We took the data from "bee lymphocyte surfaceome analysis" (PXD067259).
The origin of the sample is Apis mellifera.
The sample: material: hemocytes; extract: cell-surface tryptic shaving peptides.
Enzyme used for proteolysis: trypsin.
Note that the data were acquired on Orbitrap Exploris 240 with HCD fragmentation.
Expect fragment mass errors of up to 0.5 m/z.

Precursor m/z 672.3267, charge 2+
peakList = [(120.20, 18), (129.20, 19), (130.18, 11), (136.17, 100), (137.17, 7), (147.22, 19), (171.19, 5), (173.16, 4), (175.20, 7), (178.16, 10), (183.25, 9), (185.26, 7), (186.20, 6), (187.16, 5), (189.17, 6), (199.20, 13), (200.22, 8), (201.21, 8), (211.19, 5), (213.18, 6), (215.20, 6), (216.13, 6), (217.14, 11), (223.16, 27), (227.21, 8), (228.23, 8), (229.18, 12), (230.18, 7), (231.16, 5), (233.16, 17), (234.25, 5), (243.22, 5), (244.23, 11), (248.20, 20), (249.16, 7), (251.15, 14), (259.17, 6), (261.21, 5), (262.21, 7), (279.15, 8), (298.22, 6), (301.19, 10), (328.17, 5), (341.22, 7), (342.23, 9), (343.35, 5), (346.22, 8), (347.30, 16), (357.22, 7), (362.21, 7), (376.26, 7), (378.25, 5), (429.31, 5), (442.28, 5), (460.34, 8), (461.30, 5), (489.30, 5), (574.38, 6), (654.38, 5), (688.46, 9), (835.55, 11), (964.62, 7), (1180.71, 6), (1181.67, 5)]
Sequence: YSEEFNNIVTK
P(correct): 99%
Elemental formula: C60H90N14O21
Precursor mass error: -1.2 ppm
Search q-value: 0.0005
Protein: Valacyclovir hydrolase (LOC410993, A0A7M7LSA5)
Measured neutral mass: 1342.639 Da
Order not shown by the fragments: Y1-S2
Ions assigned: {"Imm-F": 120.20, "y1-H2O": 129.20, "y1": 147.22, "a2": 223.16, "b2-H2O": 233.16, "y2": 248.20, "b2": 251.15, "y3": 347.30, "b3-H2O": 362.21, "y4-H2O": 442.28, "y4": 460.34, "y5": 574.38, "y6": 688.46, "y7": 835.55, "y8": 964.62}